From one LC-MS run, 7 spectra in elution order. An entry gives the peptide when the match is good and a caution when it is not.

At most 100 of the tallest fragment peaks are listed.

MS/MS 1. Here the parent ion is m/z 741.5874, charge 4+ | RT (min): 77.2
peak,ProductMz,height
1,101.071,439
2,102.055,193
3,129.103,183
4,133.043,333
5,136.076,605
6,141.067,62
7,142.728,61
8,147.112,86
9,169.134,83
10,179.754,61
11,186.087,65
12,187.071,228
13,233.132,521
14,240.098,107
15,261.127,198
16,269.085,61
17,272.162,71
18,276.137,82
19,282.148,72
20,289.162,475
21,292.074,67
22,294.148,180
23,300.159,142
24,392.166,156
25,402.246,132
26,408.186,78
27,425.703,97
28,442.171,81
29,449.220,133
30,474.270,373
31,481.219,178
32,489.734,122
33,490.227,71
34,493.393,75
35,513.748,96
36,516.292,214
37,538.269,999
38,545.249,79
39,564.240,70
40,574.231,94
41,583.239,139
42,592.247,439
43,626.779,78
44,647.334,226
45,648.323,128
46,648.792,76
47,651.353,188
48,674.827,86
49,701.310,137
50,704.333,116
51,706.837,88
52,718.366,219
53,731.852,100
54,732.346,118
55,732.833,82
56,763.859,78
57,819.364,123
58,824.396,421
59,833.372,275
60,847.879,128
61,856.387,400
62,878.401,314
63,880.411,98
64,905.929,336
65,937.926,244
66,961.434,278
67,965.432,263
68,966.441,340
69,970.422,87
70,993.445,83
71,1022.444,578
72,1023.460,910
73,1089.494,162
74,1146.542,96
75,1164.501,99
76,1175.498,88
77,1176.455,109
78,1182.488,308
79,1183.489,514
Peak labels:
- 147.112: y1 +K
- 706.837: y12++
- 763.859: y13++ +N
- 856.387: y15++ +GQ
- 937.926: y16++ +Y
- 261.127: b2 +M[Oxidation]L
- 704.333: b6
- 833.372: b7 +E
- 961.434: b8 +Q
- 481.219: b8++
- 1089.494: b9 +Q
- 545.249: b9++
- 626.779: b10++ +Y
- 129.103: y1-H2O
- 819.364: y14-NH3++
- 847.879: y15-NH3++
- 993.445: y17-NH3++
- 408.186: b7-H2O++
- 970.422: b17-NH3++
- 233.132: a2
- 101.071: immonium Q
- 102.055: immonium E
- 136.076: immonium Y
Matches:
#1 M[Oxidation]LGKEEEQQYGQNGKGM[Dioxidation]ENELPFMK [0.20]
#2 M[Oxidation]LGKEEEQQYGQNGKGMENELPFM[Dioxidation]K [0.15]

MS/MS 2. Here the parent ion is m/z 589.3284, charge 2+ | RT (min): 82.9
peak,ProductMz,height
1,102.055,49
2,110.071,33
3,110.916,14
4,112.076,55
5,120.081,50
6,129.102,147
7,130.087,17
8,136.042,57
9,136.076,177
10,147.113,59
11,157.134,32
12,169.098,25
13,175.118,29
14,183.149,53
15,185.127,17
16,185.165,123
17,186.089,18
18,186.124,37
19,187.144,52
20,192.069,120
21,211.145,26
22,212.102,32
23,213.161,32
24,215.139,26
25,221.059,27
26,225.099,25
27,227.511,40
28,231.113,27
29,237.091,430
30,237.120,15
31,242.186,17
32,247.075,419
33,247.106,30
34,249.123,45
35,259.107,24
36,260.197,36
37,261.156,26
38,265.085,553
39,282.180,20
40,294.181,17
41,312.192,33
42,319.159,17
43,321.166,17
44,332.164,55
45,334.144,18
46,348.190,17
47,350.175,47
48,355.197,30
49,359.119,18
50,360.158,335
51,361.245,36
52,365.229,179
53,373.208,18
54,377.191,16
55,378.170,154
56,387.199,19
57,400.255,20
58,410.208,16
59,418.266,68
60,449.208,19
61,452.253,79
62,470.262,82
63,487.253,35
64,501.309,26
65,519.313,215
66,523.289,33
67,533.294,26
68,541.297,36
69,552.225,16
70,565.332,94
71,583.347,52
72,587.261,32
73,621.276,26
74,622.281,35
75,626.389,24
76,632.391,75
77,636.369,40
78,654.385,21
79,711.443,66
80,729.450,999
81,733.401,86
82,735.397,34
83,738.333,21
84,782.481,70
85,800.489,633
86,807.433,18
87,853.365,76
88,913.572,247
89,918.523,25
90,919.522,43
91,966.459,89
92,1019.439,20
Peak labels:
- 147.113: y1 +K
- 260.197: y2 +I
- 361.245: y3 +T
- 418.266: y4 +G
- 519.313: y5 +T
- 729.450: y7 +PI
- 365.229: y7++
- 800.489: y8 +A
- 913.572: y9 +I
- 265.085: b2 +M[Dioxidation]T
- 378.170: b3 +I
- 449.208: b4 +A
- 129.102: y1-H2O
- 130.087: y1-NH3
- 242.186: y2-H2O
- 400.255: y4-H2O
- 501.309: y5-H2O
- 711.443: y7-H2O
- 782.481: y8-H2O
- 247.075: b2-H2O
- 360.158: b3-H2O
- 136.042: a1
- 237.091: a2
- 350.175: a3
- 157.134: IA-CO internal
- 169.098: AP internal
- 183.149: PI-CO internal
- 185.127: IA internal
- 187.144: TI-CO internal
- 211.145: PI internal
- 215.139: TI internal
- 282.180: IAP internal
- 294.181: PIT-H2O internal
- 312.192: PIT internal
- 373.208: ITGT internal
- 470.262: PITGT internal
- 583.347: PITGTI internal
Matches:
#1 M[Dioxidation]TIAPITGTIK [0.85]
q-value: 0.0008

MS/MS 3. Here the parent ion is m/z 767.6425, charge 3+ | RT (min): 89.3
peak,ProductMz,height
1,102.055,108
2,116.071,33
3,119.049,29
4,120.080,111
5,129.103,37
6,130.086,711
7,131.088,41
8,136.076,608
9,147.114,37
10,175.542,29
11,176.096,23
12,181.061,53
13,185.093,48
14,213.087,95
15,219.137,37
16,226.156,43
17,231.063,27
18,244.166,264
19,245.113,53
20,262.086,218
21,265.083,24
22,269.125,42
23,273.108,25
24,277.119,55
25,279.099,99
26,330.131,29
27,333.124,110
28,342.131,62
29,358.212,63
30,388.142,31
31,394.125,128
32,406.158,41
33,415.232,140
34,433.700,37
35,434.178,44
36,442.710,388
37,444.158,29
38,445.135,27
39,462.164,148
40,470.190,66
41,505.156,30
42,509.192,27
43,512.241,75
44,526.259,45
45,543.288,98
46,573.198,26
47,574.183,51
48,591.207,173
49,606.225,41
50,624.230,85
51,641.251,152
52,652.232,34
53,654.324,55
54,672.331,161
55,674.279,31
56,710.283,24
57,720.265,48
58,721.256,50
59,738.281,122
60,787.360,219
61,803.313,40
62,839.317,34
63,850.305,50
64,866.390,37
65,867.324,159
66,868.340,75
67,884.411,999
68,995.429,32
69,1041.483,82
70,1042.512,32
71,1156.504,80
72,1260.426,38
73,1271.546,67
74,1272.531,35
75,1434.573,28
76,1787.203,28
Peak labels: none made
Matches: unknown

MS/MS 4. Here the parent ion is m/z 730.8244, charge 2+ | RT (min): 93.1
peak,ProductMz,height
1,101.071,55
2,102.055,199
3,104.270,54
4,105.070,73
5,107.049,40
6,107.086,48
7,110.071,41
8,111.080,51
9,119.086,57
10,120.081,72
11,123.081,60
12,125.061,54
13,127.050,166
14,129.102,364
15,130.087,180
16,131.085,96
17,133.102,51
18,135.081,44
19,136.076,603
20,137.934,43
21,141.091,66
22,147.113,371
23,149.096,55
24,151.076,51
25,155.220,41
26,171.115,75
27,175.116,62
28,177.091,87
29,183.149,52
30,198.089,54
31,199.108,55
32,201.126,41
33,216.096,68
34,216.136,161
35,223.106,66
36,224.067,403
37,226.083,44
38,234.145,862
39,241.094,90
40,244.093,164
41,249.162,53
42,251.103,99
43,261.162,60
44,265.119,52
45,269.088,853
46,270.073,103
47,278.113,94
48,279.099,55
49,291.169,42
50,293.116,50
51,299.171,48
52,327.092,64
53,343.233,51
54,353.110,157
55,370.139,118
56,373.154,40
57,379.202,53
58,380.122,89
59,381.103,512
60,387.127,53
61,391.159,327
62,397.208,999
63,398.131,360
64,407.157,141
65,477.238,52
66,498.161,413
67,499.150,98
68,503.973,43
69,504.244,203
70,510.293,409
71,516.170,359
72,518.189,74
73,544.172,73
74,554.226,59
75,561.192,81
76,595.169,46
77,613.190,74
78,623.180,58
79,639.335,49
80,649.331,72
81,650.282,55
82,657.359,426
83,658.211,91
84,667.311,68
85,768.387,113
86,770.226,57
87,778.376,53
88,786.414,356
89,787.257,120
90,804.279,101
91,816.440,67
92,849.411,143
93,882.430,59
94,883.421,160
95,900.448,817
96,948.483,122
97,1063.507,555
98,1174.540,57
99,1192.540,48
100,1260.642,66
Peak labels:
- 147.113: y1 +K
- 234.145: y2 +S
- 397.208: y3 +Y
- 510.293: y4 +L
- 657.359: y5 +F
- 786.414: y6 +E
- 900.448: y7 +N
- 1063.507: y8 +Y
- 1192.540: y9 +E
- 269.088: b3 +N[Ammonia-loss]GN
- 398.131: b4 +E
- 561.192: b5 +Y
- 804.279: b7 +NE
- 129.102: y1-H2O
- 130.087: y1-NH3
- 216.136: y2-H2O
- 379.202: y3-H2O
- 768.387: y6-H2O
- 882.430: y7-H2O
- 883.421: y7-NH3
- 1174.540: y9-H2O
- 380.122: b4-H2O
- 381.103: b4-NH3
- 544.172: b5-NH3
- 658.211: b6-NH3
- 787.257: b7-NH3
- 127.050: a2
- 241.094: a3
- 216.096: NE-CO internal
- 223.106: YS-CO internal
- 226.083: NE-H2O internal
- 244.093: NE internal
- 251.103: YS internal
- 261.162: FL internal
- 265.119: EY-CO internal
- 278.113: YN internal
- 293.116: EY internal
- 391.159: NEF internal
- 407.157: NEY internal
- 504.244: NEFL internal
- 554.226: YNEF internal
- 102.055: immonium E
- 120.081: immonium F
- 136.076: immonium Y
Matches:
#1 N[Ammonia-loss]GNEYNEFLYSK [0.20]
#2 NGN[Ammonia-loss]EYNEFLYSK [0.20]

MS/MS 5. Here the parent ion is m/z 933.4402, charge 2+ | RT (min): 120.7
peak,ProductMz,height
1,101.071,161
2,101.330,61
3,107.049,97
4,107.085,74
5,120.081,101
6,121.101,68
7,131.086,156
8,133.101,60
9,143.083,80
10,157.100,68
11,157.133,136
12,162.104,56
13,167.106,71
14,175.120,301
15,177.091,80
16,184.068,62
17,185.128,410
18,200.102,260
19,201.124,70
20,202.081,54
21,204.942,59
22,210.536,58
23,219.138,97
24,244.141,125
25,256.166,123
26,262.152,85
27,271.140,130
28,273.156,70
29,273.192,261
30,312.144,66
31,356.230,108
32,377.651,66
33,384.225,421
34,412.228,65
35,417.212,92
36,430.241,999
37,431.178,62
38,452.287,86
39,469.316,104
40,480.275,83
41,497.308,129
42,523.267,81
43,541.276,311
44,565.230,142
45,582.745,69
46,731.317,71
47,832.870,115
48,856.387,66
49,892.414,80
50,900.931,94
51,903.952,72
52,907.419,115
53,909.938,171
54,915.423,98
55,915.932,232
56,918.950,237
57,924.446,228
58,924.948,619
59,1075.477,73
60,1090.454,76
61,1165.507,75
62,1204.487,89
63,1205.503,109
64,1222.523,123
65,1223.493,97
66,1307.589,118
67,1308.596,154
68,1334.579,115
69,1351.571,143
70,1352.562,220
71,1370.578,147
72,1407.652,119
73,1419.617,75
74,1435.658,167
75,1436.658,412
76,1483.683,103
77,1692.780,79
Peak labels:
- 175.120: y1 +R
- 262.152: y2 +S
- 430.241: y4 +PA
- 1222.523: y11
- 185.128: b2 +LA
- 256.166: b3 +A
- 384.225: b4 +Q
- 497.308: b5 +I
- 1436.658: b13
- 244.141: y2-H2O
- 412.228: y4-H2O
- 565.230: y5-H2O
- 1204.487: y11-H2O
- 1351.571: y12-H2O
- 1352.562: y12-NH3
- 832.870: y15-NH3++
- 480.275: b5-NH3
- 1419.617: b13-NH3
- 157.133: a2
- 356.230: a4
- 469.316: a5
- 924.446: precursor-H2O++
- 143.083: AA internal
- 200.102: AQ internal
- 271.140: AAQ internal
- 101.071: immonium Q
- 120.081: immonium F
Matches:
#1 LAAQIFGSYNAFEPASR with an aluminium ion in place of three protons (+23.958 Da) (unlocalised) [0.90]

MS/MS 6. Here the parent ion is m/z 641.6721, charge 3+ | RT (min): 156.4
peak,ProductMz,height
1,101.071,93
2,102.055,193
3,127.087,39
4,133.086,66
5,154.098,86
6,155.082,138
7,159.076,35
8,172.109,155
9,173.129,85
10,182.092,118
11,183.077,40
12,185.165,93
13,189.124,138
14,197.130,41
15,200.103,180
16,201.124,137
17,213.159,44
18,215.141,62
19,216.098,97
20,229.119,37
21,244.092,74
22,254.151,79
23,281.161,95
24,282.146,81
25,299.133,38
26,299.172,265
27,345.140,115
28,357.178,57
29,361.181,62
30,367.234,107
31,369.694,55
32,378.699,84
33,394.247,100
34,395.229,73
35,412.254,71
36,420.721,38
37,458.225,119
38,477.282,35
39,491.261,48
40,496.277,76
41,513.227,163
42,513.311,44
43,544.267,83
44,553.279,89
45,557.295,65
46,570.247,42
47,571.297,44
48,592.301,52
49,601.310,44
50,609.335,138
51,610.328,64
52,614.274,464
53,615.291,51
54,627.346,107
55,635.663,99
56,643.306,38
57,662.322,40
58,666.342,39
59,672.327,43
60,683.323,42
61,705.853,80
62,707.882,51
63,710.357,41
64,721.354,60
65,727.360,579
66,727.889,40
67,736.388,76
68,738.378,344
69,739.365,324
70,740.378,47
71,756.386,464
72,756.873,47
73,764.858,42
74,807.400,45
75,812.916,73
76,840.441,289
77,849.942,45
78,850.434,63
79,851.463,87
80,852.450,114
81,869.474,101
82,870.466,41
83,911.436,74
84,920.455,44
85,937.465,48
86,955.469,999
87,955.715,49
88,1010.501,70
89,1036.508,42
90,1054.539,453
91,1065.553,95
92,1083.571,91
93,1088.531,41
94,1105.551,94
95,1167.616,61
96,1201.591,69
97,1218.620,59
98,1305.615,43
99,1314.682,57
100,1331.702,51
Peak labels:
- 189.124: y2 +LG
- 592.301: y7
- 955.469: y10 +D[Cation:Na]II
- 1054.539: y11 +V
- 1167.616: y12 +L
- 200.103: b2 +QA
- 299.172: b3 +V
- 412.254: b4 +I
- 513.311: b5 +T
- 627.346: b6 +N
- 756.386: b7 +E
- 869.474: b8 +L
- 1105.551: b10 +VD[Cation:Na]
- 1218.620: b11 +I
- 1331.702: b12 +I
- 937.465: y10-H2O
- 182.092: b2-H2O
- 183.077: b2-NH3
- 281.161: b3-H2O
- 282.146: b3-NH3
- 394.247: b4-H2O
- 395.229: b4-NH3
- 496.277: b5-NH3
- 609.335: b6-H2O
- 610.328: b6-NH3
- 738.378: b7-H2O
- 739.365: b7-NH3
- 851.463: b8-H2O
- 852.450: b8-NH3
- 1088.531: b10-NH3
- 1201.591: b11-NH3
- 1314.682: b12-NH3
- 101.071: a1
- 172.109: a2
- 635.663: precursor-H2O+++
- 159.076: TG internal
- 173.129: SL-CO internal
- 185.165: VI-CO internal
- 197.130: IT-H2O internal
- 201.124: SL internal
- 213.159: VI internal
- 215.141: IT internal
- 216.098: TN internal
- 244.092: NE internal
- 345.140: TNE internal
- 357.178: NEL internal
- 458.225: ITNE internal
- 102.055: immonium E
Matches:
#1 QAVITNELVDIITGASSLG and a sodium ion in place of a proton (+21.982 Da), position not fixed by the fragments [0.90]

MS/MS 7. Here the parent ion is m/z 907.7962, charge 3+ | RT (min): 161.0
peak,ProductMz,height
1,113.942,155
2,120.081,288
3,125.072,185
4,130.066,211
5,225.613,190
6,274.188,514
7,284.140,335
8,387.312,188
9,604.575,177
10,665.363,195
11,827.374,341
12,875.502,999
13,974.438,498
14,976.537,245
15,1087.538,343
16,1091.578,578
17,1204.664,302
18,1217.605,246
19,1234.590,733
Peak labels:
- 274.188: y2 +VR
- 665.363: y5 +IYD
- 875.502: y7 +PI
- 976.537: y8 +T
- 1091.578: y9 +D
- 1204.664: y10 +L
- 827.374: b7
- 974.438: b8 +F
- 1087.538: b9 +I
- 1234.590: b10 +F
- 284.140: PW internal
- 120.081: immonium F
Matches:
#1 [Formyl]-IFNEGTHFIFPWLDTPIIYDVR [0.35]

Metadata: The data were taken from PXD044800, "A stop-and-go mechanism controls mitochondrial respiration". The analysed material came from Saccharomyces cerevisiae. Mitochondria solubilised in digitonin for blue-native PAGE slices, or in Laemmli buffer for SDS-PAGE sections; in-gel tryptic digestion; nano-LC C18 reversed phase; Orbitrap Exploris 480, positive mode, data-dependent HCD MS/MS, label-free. Conditions of this sample: material: mitochondria. enzyme=trypsin. Recorded on Orbitrap Exploris 480.